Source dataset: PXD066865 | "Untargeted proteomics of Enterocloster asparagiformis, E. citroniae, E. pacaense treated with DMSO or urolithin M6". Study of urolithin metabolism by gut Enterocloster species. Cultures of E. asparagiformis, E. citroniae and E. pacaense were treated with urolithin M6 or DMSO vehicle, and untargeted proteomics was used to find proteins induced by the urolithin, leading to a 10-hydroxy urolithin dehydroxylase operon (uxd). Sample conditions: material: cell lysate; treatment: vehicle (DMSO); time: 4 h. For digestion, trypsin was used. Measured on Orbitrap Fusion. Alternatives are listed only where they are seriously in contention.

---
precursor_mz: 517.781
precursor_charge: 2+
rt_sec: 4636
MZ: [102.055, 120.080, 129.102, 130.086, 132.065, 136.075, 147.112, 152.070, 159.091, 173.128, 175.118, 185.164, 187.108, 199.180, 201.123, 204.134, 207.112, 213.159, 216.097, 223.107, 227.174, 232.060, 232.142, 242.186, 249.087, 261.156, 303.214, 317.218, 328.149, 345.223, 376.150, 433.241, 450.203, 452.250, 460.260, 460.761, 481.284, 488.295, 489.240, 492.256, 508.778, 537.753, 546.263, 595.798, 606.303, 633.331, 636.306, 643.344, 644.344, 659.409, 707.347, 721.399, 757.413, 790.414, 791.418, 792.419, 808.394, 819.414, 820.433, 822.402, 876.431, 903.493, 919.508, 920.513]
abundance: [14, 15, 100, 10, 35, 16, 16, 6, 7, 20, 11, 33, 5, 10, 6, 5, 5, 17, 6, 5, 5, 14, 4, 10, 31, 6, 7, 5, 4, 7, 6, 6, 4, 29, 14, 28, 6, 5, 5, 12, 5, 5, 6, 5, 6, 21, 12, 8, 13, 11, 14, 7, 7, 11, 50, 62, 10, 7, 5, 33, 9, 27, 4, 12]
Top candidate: VLSVSVMDGK, probability 99%
PTMs: none; Monoisotopic mass: 1033.5478 Da; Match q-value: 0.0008; From protein: Aminoglycoside phosphotransferase domain-containing protein (CLOSTASPAR_00705, C0CUL3); Position in protein: 55-64; Protein's organism: [Clostridium] asparagiforme; Neutral mass: 1033.547 Da; Order taken from the database: V1-L2, S3-V4, S5-V6, M7-D8
Peak labels: y1-H2O (129.102) | a2 (185.164) | y8 (822.402) | b2 (213.159) | y1 (147.112) | y6 (636.306) | y1-NH3 (130.086) | y2-NH3 (187.108) | y2 (204.134) | prec-H2O^2 (508.778) | y4 (450.203)